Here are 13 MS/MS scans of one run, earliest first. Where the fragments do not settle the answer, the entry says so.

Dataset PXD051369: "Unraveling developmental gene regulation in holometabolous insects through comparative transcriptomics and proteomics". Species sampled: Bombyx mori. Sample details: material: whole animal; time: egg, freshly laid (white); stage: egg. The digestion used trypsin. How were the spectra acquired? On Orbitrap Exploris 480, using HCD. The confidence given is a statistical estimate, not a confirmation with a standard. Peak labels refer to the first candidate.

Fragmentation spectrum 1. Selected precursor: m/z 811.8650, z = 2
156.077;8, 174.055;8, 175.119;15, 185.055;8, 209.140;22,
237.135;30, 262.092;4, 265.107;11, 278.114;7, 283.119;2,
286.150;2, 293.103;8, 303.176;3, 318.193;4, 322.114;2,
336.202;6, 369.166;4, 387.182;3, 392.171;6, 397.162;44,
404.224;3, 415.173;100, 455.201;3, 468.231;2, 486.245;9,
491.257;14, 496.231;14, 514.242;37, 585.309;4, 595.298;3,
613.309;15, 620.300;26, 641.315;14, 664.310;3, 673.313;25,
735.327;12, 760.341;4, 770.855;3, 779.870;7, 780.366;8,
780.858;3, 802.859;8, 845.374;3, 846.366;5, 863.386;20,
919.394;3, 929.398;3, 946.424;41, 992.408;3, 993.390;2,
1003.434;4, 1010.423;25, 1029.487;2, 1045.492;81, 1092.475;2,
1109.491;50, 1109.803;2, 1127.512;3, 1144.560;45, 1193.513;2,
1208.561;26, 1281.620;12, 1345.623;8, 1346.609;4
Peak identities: 175.119: y1, 303.176: y2, 404.224: y3, 491.257: y4, 620.300: y5, 735.327: y6, 863.386: y7, 1010.423: y8, 1109.491: y9, 1208.561: y10, 1345.623: y11, 673.313: y11++, 278.114: b2, 415.173: b3, 514.242: b4, 613.309: b5, 760.341: b6, 1003.434: b8, 286.150: y2-NH3, 845.374: y7-H2O, 846.366: y7-NH3, 946.424: y8-CH4SO, 992.408: y8-H2O, 993.390: y8-NH3, 1045.492: y9-CH4SO, 1144.560: y10-CH4SO, 1281.620: y11-CH4SO, 641.315: y11-CH4SO++, 664.310: y11-H2O++, 397.162: b3-H2O, 496.231: b4-H2O, 595.298: b5-H2O, 387.182: a3, 486.245: a4, 779.870: precursor-CH4SO++, 802.859: precursor-H2O++, 209.140: int. HV-CO, 237.135: int. HV, 336.202: int. HVV, 780.366: precursor-CH4SO++ isotope
Candidates, best first: {"SW[+3.9949]HVVM[+15.9949]QDESTQR": "90%"}
Modifications: oxidation to kynurenine on W2 and oxidation on M6; Formula: C66H103N21O25S; Mass error: -0.0 ppm; Cleavages seen: 11 of 12; Order taken from the database: S1-W2

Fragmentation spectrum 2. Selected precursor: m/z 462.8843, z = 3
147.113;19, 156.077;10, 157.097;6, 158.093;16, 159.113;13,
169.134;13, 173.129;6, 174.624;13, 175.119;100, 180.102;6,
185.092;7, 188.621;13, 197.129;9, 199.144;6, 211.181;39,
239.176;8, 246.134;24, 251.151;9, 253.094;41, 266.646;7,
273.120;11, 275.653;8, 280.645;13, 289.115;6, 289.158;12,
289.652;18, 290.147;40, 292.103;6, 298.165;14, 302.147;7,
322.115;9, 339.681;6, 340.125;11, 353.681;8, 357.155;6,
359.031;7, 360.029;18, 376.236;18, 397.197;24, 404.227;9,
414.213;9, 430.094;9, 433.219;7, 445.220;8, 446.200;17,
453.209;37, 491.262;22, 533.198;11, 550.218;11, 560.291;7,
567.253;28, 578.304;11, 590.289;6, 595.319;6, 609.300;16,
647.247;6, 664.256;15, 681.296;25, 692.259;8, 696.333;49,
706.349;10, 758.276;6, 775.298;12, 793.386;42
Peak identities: 175.119: y1, 290.147: y2, 453.209: y3, 567.253: y4, 681.296: y5, 239.176: b2, 376.236: b3, 188.621: b3++, 491.262: b4, 246.134: b4++, 289.652: b5++, 706.349: b6, 353.681: b6++, 158.093: y1-NH3, 273.120: y2-NH3, 560.291: b5-H2O, 280.645: b5-H2O++, 211.181: a2, 251.151: int. IH, 253.094: int. HD, 322.115: int. HDS-H2O, 340.125: int. HDS, 357.155: int. QNN
Candidates, best first: {"[+26.0157]-VIHDSQNNYDR": "85%"}
Modifications: an acetaldehyde adduct on the N-terminus; Mass error: -1.0 ppm; Cleavages seen: 9 of 10; Protein: Vitellogenin (VG, Q27309); Order taken from the database: V1-I2

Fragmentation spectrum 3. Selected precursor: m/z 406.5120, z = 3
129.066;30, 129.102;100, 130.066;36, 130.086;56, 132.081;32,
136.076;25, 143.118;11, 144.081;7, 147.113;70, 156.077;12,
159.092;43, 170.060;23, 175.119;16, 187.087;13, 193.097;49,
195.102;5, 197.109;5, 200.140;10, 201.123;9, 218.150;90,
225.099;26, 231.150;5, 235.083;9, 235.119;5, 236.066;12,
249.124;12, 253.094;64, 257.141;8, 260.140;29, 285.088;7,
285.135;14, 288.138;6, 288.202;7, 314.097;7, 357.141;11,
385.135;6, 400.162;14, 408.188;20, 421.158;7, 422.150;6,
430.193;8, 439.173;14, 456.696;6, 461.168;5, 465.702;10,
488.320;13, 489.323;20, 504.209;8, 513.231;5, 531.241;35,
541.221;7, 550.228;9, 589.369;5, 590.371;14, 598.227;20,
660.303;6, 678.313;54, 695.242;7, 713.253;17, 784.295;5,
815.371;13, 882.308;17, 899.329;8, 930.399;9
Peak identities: 147.113: y1, 218.150: y2, 430.193: y4, 531.241: y5, 678.313: y6, 815.371: y7, 408.188: y7++, 930.399: y8, 465.702: y8++, 288.138: b2, 129.102: y1-H2O, 130.086: y1-NH3, 200.140: y2-H2O, 201.123: y2-NH3, 513.231: y5-H2O, 660.303: y6-H2O, 456.696: y8-H2O++, 550.228: y9-NH3++, 260.140: a2, 314.097: int. TD[-18.0106]D, 385.135: int. TD[-18.0106]DA, 400.162: int. DHF, 439.173: int. WDH, 461.168: int. FTD[-18.0106]D, 159.092: imm. W
Candidates, best first: {"TWDHFTD[-18.0106]DAK": "40%", "TWDHFTDD[-18.0106]AK": "35%", "TWDHFT[-18.0106]DDAK": "15%"}
Positional isomers that this scan does not fully resolve.
Protein: Egg-specific protein (693022, Q17219)

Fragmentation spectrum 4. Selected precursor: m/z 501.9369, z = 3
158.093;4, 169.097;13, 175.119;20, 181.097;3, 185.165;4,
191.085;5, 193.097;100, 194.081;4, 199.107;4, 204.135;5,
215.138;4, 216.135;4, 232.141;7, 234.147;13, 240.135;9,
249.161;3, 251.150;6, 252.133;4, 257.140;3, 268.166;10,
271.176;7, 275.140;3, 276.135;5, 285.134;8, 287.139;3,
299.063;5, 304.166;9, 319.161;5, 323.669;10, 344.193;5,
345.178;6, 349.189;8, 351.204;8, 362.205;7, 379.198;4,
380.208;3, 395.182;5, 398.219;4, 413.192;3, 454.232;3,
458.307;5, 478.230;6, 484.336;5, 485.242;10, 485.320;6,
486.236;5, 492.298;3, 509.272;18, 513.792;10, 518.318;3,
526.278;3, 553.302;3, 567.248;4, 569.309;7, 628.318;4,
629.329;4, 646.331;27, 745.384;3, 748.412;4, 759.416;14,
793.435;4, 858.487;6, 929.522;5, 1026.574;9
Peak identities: 234.147: y2, 362.205: y3, 509.272: y4, 759.416: y6, 380.208: y6++, 929.522: y8, 1026.574: y9, 513.792: y9++, 349.189: b2, 478.230: b3, 646.331: b5, 323.669: b5++, 745.384: b6, 216.135: y2-H2O, 344.193: y3-H2O, 345.178: y3-NH3, 569.309: y10-H2O++, 628.318: b5-H2O, 268.166: int. PAV, 398.219: int. IHF, 413.192: int. HFQ, 526.278: int. IHFQ
Candidates, best first: {"YK[+57.0215]EPAVIHFQSK": "45%", "[+57.0215]-YKEPAVIHFQSK": "30%"}
Positional isomers that this scan does not fully resolve.

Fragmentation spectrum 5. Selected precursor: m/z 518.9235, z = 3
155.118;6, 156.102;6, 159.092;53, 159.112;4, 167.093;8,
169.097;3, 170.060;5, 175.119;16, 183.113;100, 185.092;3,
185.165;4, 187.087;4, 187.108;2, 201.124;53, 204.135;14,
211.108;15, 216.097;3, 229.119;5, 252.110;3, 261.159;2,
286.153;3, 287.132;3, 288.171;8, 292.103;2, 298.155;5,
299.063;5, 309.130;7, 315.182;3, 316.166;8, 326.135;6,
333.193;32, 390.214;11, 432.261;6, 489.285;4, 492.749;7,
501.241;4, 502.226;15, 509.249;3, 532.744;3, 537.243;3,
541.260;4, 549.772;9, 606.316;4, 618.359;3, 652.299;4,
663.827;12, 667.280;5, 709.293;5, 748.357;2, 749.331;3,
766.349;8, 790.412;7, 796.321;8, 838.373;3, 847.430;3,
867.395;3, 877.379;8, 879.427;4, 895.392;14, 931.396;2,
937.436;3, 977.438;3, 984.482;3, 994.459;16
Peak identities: 333.193: y2, 432.261: y3, 618.359: y5, 790.412: y6, 847.430: y7, 984.482: y8, 492.749: y8++, 549.772: y9++, 606.316: y10++, 663.827: y11++, 229.119: b2, 315.182: y2-H2O, 316.166: y2-NH3, 541.260: y9-NH3++, 211.108: b2-H2O, 326.135: b3-H2O, 201.124: a2, 309.130: int. NHG, 159.092: imm. W
Candidates, best first: {"EVDINHGD[+57.0215]SVVWK": "35%", "EVDINH[+57.0215]GDSVVWK": "35%"}
Positional isomers that this scan does not fully resolve.

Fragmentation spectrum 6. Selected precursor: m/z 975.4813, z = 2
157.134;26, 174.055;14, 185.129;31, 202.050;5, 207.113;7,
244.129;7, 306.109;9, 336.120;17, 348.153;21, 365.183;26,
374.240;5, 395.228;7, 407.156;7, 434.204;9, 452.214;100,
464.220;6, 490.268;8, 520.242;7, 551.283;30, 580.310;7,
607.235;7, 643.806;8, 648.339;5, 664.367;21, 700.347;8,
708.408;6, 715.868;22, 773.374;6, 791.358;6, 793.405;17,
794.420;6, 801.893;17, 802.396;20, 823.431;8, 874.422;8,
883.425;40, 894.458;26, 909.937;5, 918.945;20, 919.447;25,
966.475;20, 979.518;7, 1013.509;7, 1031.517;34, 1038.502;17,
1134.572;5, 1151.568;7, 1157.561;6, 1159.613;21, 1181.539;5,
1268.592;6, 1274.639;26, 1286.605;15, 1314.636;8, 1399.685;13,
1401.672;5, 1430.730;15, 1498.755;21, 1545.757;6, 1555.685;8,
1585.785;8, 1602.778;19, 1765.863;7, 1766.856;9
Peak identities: 365.183: y2, 452.214: y3, 551.283: y4, 664.367: y5, 793.405: y6, 894.458: y7, 1031.517: y8, 1159.613: y9, 580.310: y9++, 1274.639: y10, 1430.730: y12, 715.868: y12++, 1545.757: y13, 1602.778: y14, 801.893: y14++, 883.425: y15++, 918.945: y16++, 185.129: b2, 520.242: b5, 791.358: b8, 919.447: b9, 1157.561: b11, 1286.605: b12, 643.806: b12++, 1399.685: b13, 700.347: b13++, 1498.755: b14, 1585.785: b15, 348.153: y2-NH3, 434.204: y3-H2O, 1013.509: y8-H2O, 874.422: y15-H2O++, 909.937: y16-H2O++, 1038.502: b10-H2O, 1268.592: b12-H2O, 157.134: a2, 966.475: precursor-H2O++, 244.129: int. DK, 306.109: int. SW[+31.9898], 336.120: int. YGD, 407.156: int. AYGD, 802.396: y14++ isotope
Candidates, best first: {"IAYGDGVDKHTELVSW[+31.9898]K": "90%"}
Modifications: dioxidation on W16; Formula: C87H132N22O29; Mass error: -2.6 ppm; Cleavages seen: 14 of 16; Order taken from the database: G6-V7, W16-K17

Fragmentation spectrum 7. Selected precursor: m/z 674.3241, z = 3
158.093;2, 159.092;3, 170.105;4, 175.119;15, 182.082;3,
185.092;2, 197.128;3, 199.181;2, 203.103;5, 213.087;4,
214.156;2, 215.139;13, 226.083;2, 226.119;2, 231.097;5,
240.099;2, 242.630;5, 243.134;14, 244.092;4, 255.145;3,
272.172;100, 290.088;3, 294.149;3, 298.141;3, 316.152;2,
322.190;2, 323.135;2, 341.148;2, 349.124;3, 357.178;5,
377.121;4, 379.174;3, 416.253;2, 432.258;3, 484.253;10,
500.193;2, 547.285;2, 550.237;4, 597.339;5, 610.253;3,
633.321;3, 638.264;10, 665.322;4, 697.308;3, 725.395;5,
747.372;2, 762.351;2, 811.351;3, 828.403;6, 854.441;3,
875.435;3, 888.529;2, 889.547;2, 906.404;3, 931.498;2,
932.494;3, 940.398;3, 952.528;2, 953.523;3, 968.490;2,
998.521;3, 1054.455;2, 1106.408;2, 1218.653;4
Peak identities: 175.119: y1, 272.172: y2, 484.253: y4, 242.630: y4++, 597.339: y5, 725.395: y6, 854.441: y7, 968.490: y8, 243.134: b2, 357.178: b3, 906.404: b8, 158.093: y1-NH3, 255.145: y2-NH3, 215.139: a2, 185.092: int. PD-CO, 213.087: int. PD, 226.083: int. EN-H2O, 226.119: int. PQ, 244.092: int. EN, 323.135: int. ENP-H2O, 341.148: int. ENP, 379.174: int. PQH[+15.9949], 550.237: int. PQH[+15.9949]GN, 697.308: int. PQH[+15.9949]GNF
Candidates, best first: {"LENPQH[+15.9949]GNFNEQLPDPR": "50%", "LENP[+15.9949]QHGNFNEQLPDPR": "20%"}
Positional isomers that this scan does not fully resolve.

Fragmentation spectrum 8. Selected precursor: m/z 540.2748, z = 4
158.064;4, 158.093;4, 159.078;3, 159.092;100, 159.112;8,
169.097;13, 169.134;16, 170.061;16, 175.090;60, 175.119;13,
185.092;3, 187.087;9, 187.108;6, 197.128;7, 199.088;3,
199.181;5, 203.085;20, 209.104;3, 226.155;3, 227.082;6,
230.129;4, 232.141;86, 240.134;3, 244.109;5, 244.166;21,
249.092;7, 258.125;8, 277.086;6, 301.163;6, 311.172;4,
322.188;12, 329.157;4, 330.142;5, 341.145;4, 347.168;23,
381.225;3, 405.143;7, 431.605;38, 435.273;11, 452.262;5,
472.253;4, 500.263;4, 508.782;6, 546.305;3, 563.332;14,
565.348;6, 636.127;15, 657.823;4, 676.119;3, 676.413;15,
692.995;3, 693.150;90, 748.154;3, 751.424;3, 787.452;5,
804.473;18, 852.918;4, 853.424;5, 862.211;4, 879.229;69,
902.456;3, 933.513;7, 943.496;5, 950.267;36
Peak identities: 244.166: y2, 381.225: y3, 452.262: y4, 565.348: y5, 751.424: y6, 657.823: y11++, 852.918: y14++, 902.456: y15++, 187.108: b2, 226.155: y2-H2O, 169.097: b2-H2O, 240.134: b3-H2O, 159.112: a2, 311.172: int. PVN, 322.188: int. LAH, 159.092: imm. W, 853.424: y14++ isotope
Candidates, best first: {"VSAPVNLYHSH[+15.9949]DAWLAHPK": "35%", "VSAPVNLYH[+15.9949]SHDAWLAHPK": "35%"}
Positional isomers that this scan does not fully resolve.

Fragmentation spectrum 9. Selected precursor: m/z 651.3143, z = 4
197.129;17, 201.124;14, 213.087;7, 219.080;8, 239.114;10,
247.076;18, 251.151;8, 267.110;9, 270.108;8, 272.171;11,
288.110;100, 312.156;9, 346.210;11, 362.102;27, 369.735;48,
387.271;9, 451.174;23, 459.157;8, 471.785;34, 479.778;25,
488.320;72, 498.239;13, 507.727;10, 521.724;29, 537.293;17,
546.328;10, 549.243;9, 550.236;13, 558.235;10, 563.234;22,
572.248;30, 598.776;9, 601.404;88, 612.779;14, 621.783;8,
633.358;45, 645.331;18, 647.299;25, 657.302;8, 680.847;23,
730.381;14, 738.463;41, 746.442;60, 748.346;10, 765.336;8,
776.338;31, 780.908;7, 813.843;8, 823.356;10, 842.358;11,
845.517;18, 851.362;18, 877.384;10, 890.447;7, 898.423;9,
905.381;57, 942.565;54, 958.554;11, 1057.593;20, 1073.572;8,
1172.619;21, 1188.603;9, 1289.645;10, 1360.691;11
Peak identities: nothing assigned
Candidates, best first: no reliable match

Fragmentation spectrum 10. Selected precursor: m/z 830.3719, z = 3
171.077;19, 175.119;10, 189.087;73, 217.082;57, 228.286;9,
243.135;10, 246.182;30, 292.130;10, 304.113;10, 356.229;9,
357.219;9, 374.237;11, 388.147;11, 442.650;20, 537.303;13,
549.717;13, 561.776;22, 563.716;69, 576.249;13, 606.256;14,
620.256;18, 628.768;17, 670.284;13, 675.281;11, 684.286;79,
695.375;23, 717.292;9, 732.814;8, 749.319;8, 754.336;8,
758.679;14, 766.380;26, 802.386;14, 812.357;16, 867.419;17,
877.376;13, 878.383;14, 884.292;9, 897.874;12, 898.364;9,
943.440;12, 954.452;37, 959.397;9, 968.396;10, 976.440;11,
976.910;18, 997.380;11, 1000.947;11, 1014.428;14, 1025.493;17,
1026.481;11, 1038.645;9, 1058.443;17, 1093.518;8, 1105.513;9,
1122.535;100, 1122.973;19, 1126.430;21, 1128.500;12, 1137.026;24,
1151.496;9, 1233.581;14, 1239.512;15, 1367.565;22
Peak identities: 246.182: y2, 374.237: y3, 537.303: y4, 695.375: y6, 867.419: y8, 954.452: y9, 1025.493: y10, 1122.535: y11, 561.776: y11++, 943.440: y17++, 1000.947: y18++, 1093.518: y20++, 1137.026: y21++, 217.082: b2, 304.113: b3, 717.292: b7, 884.292: b8, 997.380: b9, 1126.430: b10, 1239.512: b11, 1367.565: b12, 356.229: y3-H2O, 357.219: y3-NH3, 1105.513: y11-NH3, 1233.581: y12-NH3, 878.383: y16-NH3++, 1128.500: y21-NH3++, 189.087: a2, 243.135: int. IE, 292.130: int. YQ, 388.147: int. SGQD
Candidates, best first: {"SESGQDLEIEIQPASGDSAYQVK, carrying a calcium ion in place of two protons (+37.947 Da) at an undetermined site": "90%"}

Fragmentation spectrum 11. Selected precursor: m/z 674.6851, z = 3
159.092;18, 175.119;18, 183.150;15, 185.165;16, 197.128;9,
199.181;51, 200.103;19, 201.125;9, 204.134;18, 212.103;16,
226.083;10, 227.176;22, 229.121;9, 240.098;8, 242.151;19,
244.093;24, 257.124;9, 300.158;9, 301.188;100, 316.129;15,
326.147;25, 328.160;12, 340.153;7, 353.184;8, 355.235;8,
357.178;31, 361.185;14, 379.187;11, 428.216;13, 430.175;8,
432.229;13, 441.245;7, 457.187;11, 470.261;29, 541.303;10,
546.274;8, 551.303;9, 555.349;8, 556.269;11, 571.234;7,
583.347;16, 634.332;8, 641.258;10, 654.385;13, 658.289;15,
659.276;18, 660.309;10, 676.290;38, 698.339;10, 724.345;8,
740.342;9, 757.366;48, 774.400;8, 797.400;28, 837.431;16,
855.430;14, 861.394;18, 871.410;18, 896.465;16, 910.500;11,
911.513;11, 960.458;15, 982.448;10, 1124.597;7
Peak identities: nothing assigned
Candidates, best first: unknown

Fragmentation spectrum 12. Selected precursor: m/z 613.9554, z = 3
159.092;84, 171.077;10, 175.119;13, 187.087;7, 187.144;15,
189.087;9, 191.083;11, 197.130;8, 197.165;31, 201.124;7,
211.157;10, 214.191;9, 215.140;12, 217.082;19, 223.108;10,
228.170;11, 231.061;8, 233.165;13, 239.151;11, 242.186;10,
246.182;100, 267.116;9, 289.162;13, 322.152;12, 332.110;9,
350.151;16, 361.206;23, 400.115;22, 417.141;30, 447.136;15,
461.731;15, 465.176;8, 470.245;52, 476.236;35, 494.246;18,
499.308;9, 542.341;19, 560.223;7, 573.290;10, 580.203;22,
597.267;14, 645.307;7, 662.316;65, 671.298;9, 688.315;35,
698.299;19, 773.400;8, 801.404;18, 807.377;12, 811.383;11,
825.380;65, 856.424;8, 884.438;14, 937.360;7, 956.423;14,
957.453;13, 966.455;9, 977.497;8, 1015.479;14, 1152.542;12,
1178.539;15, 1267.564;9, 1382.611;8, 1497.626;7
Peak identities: 246.182: y2, 361.206: y3, 476.236: y4, 662.316: y5, 825.380: y6, 956.423: y7, 1152.542: y9, 1267.564: y10, 1382.611: y11, 1497.626: y12, 242.186: b2, 573.290: b5, 688.315: b6, 801.404: b7, 884.438: b8, 1015.479: b9, 1178.539: b10, 228.170: y2-H2O, 807.377: y6-H2O, 671.298: b6-NH3, 214.191: a2, 187.144: int. IT-CO, 189.087: int. TD-CO, 197.130: int. LT[-18.0106], 215.140: int. IT, 217.082: int. TD, 231.061: int. DD, 332.110: int. TDD, 350.151: int. YW, 417.141: int. WDD, 447.136: int. TDDD, 465.176: int. YWD, 580.203: int. YWDD, 159.092: imm. W
Candidates, best first: {"KITDDDLT[-18.0106]MYWDDVK": "90%"}
Modifications: dehydration on T8; Formula: C82H122N18O28S; Mass error: +2.6 ppm; Cleavages seen: 12 of 14; Order taken from the database: K1-I2, V14-K15

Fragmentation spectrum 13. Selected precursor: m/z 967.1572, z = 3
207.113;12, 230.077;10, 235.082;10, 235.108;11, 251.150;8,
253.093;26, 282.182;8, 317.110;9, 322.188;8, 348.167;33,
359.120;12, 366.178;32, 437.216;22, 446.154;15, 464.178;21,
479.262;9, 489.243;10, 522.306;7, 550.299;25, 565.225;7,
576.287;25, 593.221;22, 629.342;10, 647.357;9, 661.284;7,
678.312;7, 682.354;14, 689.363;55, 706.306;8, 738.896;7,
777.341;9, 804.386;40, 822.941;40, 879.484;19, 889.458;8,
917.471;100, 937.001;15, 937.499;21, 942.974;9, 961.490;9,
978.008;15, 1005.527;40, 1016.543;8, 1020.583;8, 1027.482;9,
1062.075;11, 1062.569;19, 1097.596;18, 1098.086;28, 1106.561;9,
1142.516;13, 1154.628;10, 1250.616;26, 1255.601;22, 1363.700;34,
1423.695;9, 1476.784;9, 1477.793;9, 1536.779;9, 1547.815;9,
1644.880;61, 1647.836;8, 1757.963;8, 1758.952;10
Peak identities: 489.243: y4, 689.363: y6, 804.386: y7, 917.471: y8, 1016.543: y9, 1250.616: y11, 1363.700: y12, 682.354: y12++, 1476.784: y13, 738.896: y13++, 1547.815: y14, 1644.880: y15, 822.941: y15++, 1757.963: y16, 879.484: y16++, 937.001: y17++, 1005.527: y18++, 1062.075: y19++, 1097.596: y20++, 235.108: b2, 464.178: b4, 593.221: b5, 706.306: b6, 777.341: b7, 1027.482: b9, 1142.516: b10, 1255.601: b11, 1423.695: b13, 1536.779: b14, 207.113: a2, 565.225: a5, 678.312: a6, 961.490: precursor-NH3+++, 230.077: int. ND, 235.082: int. D[-18.0106]H, 251.150: int. LH, 253.093: int. HD, 282.182: int. LPA, 317.110: int. SND, 322.188: int. ALH, 348.167: int. ID[-18.0106]H, 359.120: int. NDE, 366.178: int. LHD, 437.216: int. ALHD, 446.154: int. SNDE, 479.262: int. LHDL, 629.342: int. PAIID[-18.0106]H, 937.499: y17++ isotope, 1062.569: y19++ isotope, 1477.793: y13 isotope, 1758.952: y16 isotope
Candidates, best first: {"FSNDEIALHDLPAIID[-18.0106]HVLDISGQER": "90%"}
Modifications: dehydration on D16; Formula: C128H199N35O42; Mass error: -0.5 ppm; Cleavages seen: 18 of 25; Protein: Egg-specific protein (693022, Q17219); Order taken from the database: F1-S2, N3-D4, D16-H17, I21-S22, G23-R26